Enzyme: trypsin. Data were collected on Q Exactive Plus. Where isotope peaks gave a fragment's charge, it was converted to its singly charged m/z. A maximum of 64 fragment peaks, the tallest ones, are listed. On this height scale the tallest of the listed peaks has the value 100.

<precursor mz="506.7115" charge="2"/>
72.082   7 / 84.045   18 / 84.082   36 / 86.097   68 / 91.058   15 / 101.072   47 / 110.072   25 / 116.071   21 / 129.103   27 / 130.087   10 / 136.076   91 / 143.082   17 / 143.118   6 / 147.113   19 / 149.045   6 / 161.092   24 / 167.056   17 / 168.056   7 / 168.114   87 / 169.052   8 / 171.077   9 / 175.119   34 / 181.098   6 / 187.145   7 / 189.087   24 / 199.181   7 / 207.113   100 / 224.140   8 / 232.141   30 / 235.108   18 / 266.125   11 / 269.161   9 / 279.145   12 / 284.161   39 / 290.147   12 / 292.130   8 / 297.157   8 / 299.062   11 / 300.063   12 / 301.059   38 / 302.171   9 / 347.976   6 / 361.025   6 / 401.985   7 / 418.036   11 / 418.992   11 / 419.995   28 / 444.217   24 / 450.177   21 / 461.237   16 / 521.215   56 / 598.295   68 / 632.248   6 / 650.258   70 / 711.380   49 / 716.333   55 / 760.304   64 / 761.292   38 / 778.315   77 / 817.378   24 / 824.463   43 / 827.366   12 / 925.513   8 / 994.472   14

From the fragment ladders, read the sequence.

With a charge of 2+, the precursor at m/z 506.7115 amounts to 1011.408 Da as a neutral molecule.

y series, read from the C-terminus, starting from water plus a proton (19.018):
y1 175.119: +156.101 = R
y2 290.147: +115.028 = D
y3 450.177: +160.030 = C(+57.02)
y4 521.215: +71.038 = A
y5 650.258: +129.043 = E
y6 778.315: +128.057 = Q
Intact peptide (MH+) less the final y ion: 234.10 = possibly A + Y, or F + S, or H + P (order not shown)

These singly charged ions give only part of the sequence: [gap 234.10]QEAC(cam)DR.

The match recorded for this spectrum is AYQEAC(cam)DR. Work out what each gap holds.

234.10 Da is AY, whose residues add up to 234.100.
The peptide's calculated mass is 1011.408 Da.

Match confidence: 99%
What each peak is:
m/z 207.113: a2+
m/z 136.076: immonium Y
m/z 778.315: y6+
m/z 650.258: y5+
m/z 760.304: y6-H2O+
m/z 521.215: y4+
m/z 101.072: immonium Q
m/z 761.292: y6-NH3+
m/z 175.119: y1+
m/z 450.177: y3+
m/z 84.045: immonium E-H2O
m/z 235.108: b2+
m/z 290.147: y2+
m/z 632.248: y5-H2O+